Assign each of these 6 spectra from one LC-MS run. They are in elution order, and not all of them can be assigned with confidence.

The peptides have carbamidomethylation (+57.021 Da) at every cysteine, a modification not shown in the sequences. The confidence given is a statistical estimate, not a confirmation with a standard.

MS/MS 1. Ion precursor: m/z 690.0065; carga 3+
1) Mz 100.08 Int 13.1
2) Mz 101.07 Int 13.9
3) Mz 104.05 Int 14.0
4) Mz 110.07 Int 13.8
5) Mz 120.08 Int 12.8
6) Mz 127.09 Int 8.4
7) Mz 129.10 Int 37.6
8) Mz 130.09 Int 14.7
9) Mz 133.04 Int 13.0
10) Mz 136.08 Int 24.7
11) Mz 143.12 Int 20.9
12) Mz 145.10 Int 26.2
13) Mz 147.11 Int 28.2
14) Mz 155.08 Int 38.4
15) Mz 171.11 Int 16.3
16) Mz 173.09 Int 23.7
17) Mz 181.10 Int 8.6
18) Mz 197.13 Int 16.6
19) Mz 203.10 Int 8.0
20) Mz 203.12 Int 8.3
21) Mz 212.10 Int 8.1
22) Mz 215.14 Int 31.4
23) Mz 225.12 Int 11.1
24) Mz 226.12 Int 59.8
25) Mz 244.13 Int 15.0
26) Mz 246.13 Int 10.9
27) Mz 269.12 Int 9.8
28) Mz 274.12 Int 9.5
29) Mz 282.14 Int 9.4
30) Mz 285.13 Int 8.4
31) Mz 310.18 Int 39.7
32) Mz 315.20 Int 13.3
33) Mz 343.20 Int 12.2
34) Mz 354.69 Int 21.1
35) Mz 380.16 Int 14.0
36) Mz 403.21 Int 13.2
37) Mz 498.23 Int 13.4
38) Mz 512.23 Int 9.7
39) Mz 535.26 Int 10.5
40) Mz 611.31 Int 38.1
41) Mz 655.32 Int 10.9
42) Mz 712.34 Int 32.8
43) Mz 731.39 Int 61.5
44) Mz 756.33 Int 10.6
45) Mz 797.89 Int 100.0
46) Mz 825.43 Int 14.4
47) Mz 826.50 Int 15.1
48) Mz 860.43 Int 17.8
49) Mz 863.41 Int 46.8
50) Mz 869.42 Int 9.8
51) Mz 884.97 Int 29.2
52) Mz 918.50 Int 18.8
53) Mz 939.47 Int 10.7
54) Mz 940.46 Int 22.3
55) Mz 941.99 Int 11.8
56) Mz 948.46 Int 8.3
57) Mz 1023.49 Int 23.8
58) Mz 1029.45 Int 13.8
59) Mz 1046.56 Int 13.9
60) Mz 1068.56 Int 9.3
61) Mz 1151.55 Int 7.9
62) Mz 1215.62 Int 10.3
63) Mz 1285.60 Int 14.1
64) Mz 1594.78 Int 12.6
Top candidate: ATAVMPD[Dehydrated]GQFKDISLSDYK
Confidence: 0.85
Other candidates: another sequence or form (0.15)
Elemental formula: C92H142N22O30S
Calculated monoisotopic mass: 2066.9983 Da
Peaks accounted for: 101.07 -> imm. Q, 104.05 -> imm. M, 120.08 -> imm. F, 129.10 -> y1-H2O+, 130.09 -> y1-NH3+, 136.08 -> imm. Y, 143.12 -> int AV-CO, 145.10 -> a2+, 147.11 -> y1+, 155.08 -> b2-H2O+, 171.11 -> int AV, 173.09 -> b2+, 226.12 -> b3-H2O+, 244.13 -> b3+, 310.18 -> y2+, 315.20 -> a4+, 343.20 -> b4+, 380.16 -> int PD[Dehydrated]GQ, 512.23 -> y4+, 655.32 -> int PD[Dehydrated]GQFK, 712.34 -> y6+, 797.89 -> y14++, 825.43 -> y7+, 863.41 -> y15++, 940.46 -> y8+, 948.46 -> y17++, 1068.56 -> y9+, 1215.62 -> y10+, 1594.78 -> y14+

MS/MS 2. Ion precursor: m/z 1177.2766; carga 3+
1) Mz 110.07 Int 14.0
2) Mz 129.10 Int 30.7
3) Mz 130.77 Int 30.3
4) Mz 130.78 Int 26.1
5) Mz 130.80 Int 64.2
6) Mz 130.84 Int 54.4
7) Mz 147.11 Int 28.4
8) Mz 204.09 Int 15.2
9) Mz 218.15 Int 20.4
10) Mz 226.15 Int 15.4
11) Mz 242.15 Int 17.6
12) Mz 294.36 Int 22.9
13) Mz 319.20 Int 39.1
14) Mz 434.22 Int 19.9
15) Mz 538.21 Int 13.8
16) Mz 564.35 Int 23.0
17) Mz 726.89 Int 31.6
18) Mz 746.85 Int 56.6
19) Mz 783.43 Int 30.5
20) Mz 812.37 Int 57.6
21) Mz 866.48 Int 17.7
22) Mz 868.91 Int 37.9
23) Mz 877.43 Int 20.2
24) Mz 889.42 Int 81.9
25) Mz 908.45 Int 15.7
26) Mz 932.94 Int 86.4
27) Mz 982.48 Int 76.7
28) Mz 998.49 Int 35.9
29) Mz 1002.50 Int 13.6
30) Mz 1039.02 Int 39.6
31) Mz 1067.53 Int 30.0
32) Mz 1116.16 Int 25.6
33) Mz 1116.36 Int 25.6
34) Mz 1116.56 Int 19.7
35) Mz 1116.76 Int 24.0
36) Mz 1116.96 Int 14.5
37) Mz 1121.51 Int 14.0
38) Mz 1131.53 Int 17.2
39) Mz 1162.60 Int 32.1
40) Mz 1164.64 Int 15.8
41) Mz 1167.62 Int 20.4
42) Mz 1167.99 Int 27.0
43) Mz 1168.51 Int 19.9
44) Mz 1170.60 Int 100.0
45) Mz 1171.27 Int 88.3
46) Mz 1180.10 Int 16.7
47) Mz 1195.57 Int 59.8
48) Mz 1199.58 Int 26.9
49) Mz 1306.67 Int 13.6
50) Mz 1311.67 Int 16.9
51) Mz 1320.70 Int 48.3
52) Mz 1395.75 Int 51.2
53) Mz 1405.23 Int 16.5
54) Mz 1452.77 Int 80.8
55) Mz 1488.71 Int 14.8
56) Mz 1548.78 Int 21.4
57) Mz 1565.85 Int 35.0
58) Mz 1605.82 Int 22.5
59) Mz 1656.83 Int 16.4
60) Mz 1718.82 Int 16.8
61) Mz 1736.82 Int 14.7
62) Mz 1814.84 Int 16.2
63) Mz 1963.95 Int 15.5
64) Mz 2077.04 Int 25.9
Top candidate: ARVHVSEEGTEPEAMLQVLGPKPALPAGTEDTAK isolated at M+1
Confidence: 0.90
Elemental formula: C152H250N42O52S
Calculated monoisotopic mass: 3527.7930 Da
Peaks accounted for: 110.07 -> imm. H, 129.10 -> y1-H2O+, 147.11 -> y1+, 218.15 -> y2+, 226.15 -> int PK, 242.15 -> int LQ, 319.20 -> y3+, 434.22 -> y4+, 726.89 -> y15++, 746.85 -> b14++, 783.43 -> y16++, 812.37 -> b15++, 868.91 -> b16++, 889.42 -> y9+, 908.45 -> b8+, 932.94 -> b17++, 982.48 -> b18++, 1002.50 -> y10+, 1039.02 -> b19++, 1067.53 -> b20++, 1167.62 -> y23++, 1170.60 -> y12+, 1171.27 -> parent-NH3+++, 1180.10 -> b22++, 1195.57 -> b11+, 1311.67 -> b25-H2O++, 1320.70 -> b25++, 1395.75 -> y14+, 1452.77 -> y15+, 1565.85 -> y16+, 1605.82 -> b31++, 1718.82 -> b16-H2O+, 1736.82 -> b16+, 1963.95 -> b18+, 2077.04 -> b19+

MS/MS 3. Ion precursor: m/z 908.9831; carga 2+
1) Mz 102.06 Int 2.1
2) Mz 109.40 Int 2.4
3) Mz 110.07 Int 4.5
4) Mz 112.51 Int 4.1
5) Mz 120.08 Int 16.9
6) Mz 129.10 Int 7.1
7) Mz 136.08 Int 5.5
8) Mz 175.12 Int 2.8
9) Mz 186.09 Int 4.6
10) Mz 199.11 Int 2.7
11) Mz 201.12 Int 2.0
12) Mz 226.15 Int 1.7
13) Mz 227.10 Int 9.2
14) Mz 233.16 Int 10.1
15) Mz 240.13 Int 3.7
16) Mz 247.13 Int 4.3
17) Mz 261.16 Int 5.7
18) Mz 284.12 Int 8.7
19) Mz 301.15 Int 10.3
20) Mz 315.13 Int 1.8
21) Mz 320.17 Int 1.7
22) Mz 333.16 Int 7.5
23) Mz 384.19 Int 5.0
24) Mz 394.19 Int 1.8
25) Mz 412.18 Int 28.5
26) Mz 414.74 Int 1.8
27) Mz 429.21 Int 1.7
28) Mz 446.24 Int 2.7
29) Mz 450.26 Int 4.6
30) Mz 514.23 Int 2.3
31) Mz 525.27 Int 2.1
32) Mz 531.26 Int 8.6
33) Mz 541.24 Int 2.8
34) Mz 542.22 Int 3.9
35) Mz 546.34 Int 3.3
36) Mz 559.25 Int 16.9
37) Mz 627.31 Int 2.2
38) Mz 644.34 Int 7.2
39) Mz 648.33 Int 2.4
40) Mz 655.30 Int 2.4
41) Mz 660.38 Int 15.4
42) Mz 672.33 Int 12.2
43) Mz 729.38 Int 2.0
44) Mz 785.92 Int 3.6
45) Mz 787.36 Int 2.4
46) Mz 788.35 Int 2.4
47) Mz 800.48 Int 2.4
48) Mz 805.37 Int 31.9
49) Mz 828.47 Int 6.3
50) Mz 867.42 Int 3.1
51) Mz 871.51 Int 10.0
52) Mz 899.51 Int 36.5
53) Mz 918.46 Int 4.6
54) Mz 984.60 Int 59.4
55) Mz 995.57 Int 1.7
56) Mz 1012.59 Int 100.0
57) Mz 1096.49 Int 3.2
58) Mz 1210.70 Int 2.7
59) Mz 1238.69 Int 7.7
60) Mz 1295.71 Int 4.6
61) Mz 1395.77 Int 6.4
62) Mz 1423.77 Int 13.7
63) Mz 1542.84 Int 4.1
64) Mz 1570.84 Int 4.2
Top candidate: YRILNPAAIPEGQFID
Confidence: 0.99
Elemental formula: C84H129N21O24
Calculated monoisotopic mass: 1815.9519 Da
Peaks accounted for: 102.06 -> imm. E, 120.08 -> imm. F, 136.08 -> imm. Y, 186.09 -> int GQ, 199.11 -> int PE-CO, 227.10 -> int PE, 233.16 -> int FI-CO, 240.13 -> int PAA, 247.13 -> y2+, 261.16 -> int FI, 284.12 -> int PEG, 315.13 -> int EGQ, 320.17 -> b2+, 333.16 -> int GQF, 394.19 -> y3+, 412.18 -> int PEGQ, 446.24 -> int GQFI, 450.26 -> b8++, 546.34 -> b4+, 559.25 -> int PEGQF, 660.38 -> b5+, 672.33 -> int PEGQFI, 785.92 -> b14++, 787.36 -> y7-H2O+, 788.35 -> y7-NH3+, 800.48 -> a7+, 805.37 -> y7+, 828.47 -> b7+, 871.51 -> a8+, 899.51 -> b8+, 918.46 -> y8+, 984.60 -> a9+, 995.57 -> b9-NH3+, 1012.59 -> b9+, 1210.70 -> a11+, 1238.69 -> b11+, 1295.71 -> b12+, 1395.77 -> a13+, 1423.77 -> b13+, 1542.84 -> a14+, 1570.84 -> b14+

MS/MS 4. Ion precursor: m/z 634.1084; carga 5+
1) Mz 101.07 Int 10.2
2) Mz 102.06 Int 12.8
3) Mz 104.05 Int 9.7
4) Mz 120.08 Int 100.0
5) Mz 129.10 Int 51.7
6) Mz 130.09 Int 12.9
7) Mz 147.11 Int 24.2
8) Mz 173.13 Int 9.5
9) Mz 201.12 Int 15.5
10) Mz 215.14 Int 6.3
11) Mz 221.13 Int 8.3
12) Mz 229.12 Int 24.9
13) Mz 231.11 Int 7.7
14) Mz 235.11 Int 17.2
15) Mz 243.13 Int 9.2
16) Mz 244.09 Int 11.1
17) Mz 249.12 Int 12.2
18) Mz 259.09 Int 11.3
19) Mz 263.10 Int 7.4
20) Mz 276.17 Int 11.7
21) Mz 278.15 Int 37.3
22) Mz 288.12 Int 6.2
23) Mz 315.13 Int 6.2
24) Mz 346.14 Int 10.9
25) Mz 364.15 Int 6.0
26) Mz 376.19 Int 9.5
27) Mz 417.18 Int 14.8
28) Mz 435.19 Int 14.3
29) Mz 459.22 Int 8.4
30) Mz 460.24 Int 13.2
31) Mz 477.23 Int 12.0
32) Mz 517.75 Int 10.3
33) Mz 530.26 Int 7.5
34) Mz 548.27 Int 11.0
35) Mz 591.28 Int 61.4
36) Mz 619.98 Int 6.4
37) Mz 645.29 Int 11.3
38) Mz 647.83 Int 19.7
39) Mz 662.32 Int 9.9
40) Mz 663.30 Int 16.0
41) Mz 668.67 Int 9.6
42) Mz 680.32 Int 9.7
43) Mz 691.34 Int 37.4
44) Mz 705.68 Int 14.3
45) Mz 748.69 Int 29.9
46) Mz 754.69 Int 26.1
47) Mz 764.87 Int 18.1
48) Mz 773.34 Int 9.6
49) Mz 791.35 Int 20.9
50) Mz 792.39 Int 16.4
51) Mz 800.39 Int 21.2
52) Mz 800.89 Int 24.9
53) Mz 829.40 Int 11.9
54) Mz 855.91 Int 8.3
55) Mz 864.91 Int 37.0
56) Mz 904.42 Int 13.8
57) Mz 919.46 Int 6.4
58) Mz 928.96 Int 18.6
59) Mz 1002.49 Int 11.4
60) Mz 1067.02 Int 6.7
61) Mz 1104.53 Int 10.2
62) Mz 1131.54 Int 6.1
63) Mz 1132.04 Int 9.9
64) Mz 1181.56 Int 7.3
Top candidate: IDFTADQIEEFKEAFSLFDRTPTGEMK isolated at M+1
Confidence: 0.99
Elemental formula: C142H213N33O47S
Calculated monoisotopic mass: 3164.5012 Da
Peaks accounted for: 101.07 -> imm. Q, 102.06 -> imm. E, 104.05 -> imm. M, 120.08 -> imm. F, 129.10 -> y1-H2O+, 130.09 -> y1-NH3+, 147.11 -> y1+, 201.12 -> a2+, 215.14 -> int IE-CO, 221.13 -> int FT-CO, 229.12 -> b2+, 231.11 -> int FT-H2O, 235.11 -> int FS, 243.13 -> int IE, 244.09 -> int DQ, 249.12 -> int FT, 259.09 -> int EE, 263.10 -> int DF, 276.17 -> int FK, 278.15 -> y2+, 288.12 -> int TAD, 315.13 -> int ADQ, 346.14 -> int DFT-H2O, 364.15 -> int DFT, 376.19 -> b3+, 435.19 -> int DFTA, 459.22 -> b4-H2O+, 460.24 -> y8++, 477.23 -> b4+, 517.75 -> y9++, 530.26 -> b5-H2O+, 548.27 -> b5+, 591.28 -> y10++, 645.29 -> b6-H2O+, 647.83 -> y11++, 662.32 -> y6+, 663.30 -> b6+, 668.67 -> y17+++, 691.34 -> y12++, 754.69 -> y19+++, 764.87 -> y13++, 773.34 -> b7-H2O+, 791.35 -> b7+, 792.39 -> y20+++, 800.39 -> y14++, 800.89 -> y14++ iso1, 855.91 -> y15-H2O++, 864.91 -> y15++, 919.46 -> y8+, 928.96 -> y16++, 1002.49 -> y17++, 1067.02 -> y18++, 1131.54 -> y19++, 1132.04 -> y19++ iso1, 1181.56 -> y10+

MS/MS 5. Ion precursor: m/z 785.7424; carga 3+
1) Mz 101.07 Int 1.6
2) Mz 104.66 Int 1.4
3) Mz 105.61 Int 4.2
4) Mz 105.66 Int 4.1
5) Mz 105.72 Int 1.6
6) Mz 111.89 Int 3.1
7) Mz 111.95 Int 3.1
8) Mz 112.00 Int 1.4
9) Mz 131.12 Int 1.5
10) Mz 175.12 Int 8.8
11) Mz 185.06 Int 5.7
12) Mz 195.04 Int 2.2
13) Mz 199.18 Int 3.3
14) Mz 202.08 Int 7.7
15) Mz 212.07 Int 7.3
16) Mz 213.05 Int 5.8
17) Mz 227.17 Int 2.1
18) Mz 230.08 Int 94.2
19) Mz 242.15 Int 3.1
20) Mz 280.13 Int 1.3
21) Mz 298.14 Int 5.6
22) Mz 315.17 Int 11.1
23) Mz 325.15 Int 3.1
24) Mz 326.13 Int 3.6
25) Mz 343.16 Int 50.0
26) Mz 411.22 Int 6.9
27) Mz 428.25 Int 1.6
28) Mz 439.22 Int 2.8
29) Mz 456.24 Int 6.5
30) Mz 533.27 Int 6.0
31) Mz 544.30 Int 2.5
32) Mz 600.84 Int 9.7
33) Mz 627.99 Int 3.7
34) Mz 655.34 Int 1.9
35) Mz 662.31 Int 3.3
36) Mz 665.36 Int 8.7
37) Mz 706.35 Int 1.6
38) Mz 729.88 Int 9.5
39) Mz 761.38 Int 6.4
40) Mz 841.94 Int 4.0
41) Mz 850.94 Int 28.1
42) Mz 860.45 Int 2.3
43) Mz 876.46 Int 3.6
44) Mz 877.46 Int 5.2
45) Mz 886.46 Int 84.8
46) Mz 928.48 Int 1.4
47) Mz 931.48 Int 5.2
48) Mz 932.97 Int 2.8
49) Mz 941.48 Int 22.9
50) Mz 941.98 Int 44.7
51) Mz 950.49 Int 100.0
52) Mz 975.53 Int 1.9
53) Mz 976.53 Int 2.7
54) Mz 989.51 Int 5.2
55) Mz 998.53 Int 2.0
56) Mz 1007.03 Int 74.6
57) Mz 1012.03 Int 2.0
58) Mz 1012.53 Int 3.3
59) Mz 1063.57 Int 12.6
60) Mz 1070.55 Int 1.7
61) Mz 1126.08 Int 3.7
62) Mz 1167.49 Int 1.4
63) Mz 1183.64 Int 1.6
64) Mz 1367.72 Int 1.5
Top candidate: NN[Deamidated]LLQAELEELRAVVEQTER
Confidence: 0.65
Other candidates: N[Deamidated]NLLQAELEELRAVVEQTER (0.35)
Too few site-determining ions to place the modification firmly.
Peaks accounted for for the first candidate: 101.07 -> imm. Q, 175.12 -> y1+, 199.18 -> int LL-CO, 202.08 -> a2+, 212.07 -> b2-H2O+, 213.05 -> b2-NH3+, 227.17 -> int LL, 230.08 -> b2+, 242.15 -> int LQ, 315.17 -> a3+, 325.15 -> b3-H2O+, 326.13 -> b3-NH3+, 343.16 -> b3+, 428.25 -> a4+, 439.22 -> b4-NH3+, 456.24 -> b4+, 533.27 -> y4+, 544.30 -> y9++, 600.84 -> y10++, 655.34 -> b6+, 662.31 -> y5+, 665.36 -> y11++, 729.88 -> y12++, 761.38 -> y6+, 841.94 -> y14-H2O++, 850.94 -> y14++, 860.45 -> y7+, 877.46 -> y15-H2O++, 886.46 -> y15++, 931.48 -> y8+, 941.48 -> y16-H2O++, 941.98 -> y16-NH3++, 950.49 -> y16++, 998.53 -> y17-NH3++, 1007.03 -> y17++, 1063.57 -> y18++, 1070.55 -> y9-NH3+, 1183.64 -> y10-NH3+

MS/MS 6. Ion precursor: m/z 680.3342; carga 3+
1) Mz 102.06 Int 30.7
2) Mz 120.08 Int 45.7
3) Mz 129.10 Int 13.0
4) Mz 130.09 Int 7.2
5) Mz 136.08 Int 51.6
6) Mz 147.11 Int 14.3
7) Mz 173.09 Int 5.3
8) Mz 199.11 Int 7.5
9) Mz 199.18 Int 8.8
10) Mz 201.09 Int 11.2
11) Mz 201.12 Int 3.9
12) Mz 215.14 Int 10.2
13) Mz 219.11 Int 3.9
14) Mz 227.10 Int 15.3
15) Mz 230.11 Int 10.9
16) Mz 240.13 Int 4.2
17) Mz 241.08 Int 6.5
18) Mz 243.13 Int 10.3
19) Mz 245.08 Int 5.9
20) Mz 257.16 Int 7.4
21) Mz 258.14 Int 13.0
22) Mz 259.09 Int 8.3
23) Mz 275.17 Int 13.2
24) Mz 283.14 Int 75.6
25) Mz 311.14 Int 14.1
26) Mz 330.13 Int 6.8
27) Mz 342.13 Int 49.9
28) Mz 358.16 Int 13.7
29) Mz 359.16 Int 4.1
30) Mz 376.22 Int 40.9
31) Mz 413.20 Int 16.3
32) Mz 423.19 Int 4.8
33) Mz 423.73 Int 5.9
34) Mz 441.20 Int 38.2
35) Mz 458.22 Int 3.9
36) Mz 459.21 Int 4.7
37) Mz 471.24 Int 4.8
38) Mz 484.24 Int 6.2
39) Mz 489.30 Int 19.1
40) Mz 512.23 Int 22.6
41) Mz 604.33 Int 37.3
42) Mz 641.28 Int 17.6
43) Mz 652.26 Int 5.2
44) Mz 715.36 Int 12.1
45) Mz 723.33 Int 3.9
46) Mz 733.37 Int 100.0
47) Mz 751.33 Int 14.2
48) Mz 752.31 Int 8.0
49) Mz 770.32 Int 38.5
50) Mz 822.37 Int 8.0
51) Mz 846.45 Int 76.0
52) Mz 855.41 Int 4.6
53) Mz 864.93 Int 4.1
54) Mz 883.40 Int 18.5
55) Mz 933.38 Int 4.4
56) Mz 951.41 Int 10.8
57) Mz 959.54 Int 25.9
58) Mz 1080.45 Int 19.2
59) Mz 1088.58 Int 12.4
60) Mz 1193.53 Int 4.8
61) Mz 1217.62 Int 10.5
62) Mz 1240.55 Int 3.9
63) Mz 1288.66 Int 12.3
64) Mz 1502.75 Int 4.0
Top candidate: FYPEDVAEELIQ[Deamidated]DITQK
Confidence: 0.99
Elemental formula: C92H139N19O33
Calculated monoisotopic mass: 2037.9783 Da
Peaks accounted for: 102.06 -> imm. E, 120.08 -> imm. F, 129.10 -> y1-H2O+, 130.09 -> y1-NH3+, 136.08 -> imm. Y, 147.11 -> y1+, 173.09 -> int AE-CO, 199.11 -> int PE-CO, 201.09 -> int AE, 215.14 -> int IT, 227.10 -> int PE, 230.11 -> int TQ, 241.08 -> int EE-H2O, 243.13 -> int EL, 245.08 -> int ED, 257.16 -> y2-H2O+, 258.14 -> y2-NH3+, 259.09 -> int EE, 275.17 -> y2+, 283.14 -> a2+, 311.14 -> b2+, 330.13 -> int AEE, 342.13 -> int PED, 358.16 -> int IQ[Deamidated]D, 376.22 -> y3+, 423.73 -> y7++, 441.20 -> int PEDV, 458.22 -> int DITQ, 459.21 -> int Q[Deamidated]DIT, 471.24 -> int LIQ[Deamidated]D, 489.30 -> y4+, 512.23 -> int PEDVA, 604.33 -> y5+, 641.28 -> int PEDVAE, 652.26 -> b5+, 715.36 -> y6-H2O+, 723.33 -> a6+, 733.37 -> y6+, 751.33 -> b6+, 822.37 -> b7+, 846.45 -> y7+, 864.93 -> y15++, 951.41 -> b8+, 959.54 -> y8+, 1080.45 -> b9+, 1088.58 -> y9+, 1193.53 -> b10+, 1217.62 -> y10+, 1288.66 -> y11+, 1502.75 -> y13+

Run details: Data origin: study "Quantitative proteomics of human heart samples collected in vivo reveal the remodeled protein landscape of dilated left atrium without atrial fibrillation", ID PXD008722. The sample under study is from Homo sapiens. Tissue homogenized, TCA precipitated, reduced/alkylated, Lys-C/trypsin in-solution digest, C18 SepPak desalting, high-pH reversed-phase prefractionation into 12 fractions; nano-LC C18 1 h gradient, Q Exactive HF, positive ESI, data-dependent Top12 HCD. Recorded for this sample: material: right atrium biopsy; clinical group: mitral valve regurgitation; fraction: 4. Peptides were produced with trypsin as the protease. Precursor fragmentation: HCD.